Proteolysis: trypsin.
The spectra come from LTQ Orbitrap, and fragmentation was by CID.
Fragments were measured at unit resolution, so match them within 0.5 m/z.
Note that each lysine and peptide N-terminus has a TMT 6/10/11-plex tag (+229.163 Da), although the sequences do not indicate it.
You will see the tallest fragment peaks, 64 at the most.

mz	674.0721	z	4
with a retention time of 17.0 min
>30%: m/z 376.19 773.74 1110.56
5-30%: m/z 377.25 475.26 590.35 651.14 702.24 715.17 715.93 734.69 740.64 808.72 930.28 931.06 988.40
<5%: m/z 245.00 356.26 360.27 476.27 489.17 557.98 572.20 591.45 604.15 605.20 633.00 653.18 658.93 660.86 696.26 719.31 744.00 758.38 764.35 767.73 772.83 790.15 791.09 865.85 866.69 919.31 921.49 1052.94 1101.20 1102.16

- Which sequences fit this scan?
  VGGGGTAGGDRWEGEDEDEDVK
Chance of being right: 0.99
Other contenders: none in contention

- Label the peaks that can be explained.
  360.27 -> y4++, 376.19 -> y1, 377.25 -> y1 isotope, 475.26 -> y2, 476.27 -> y2 isotope, 557.98 -> b11++, 590.35 -> y3, 591.45 -> y3 isotope, 604.15 -> y8++, 651.14 -> b12++, 702.24 -> y4-NH3, 715.17 -> b13++, 790.15 -> y11++, 808.72 -> b15++, 865.85 -> b16++, 988.40 -> b18++, 1052.94 -> b19++

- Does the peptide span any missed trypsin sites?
  1: after R11.

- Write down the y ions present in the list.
  y1, y2, y3, y4, y8 and y11.

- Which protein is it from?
  Eukaryotic translation initiation factor 3 subunit J (EIF3J, O75822), residues 28 to 49.

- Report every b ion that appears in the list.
  b11, b12, b13, b15, b16, b18 and b19.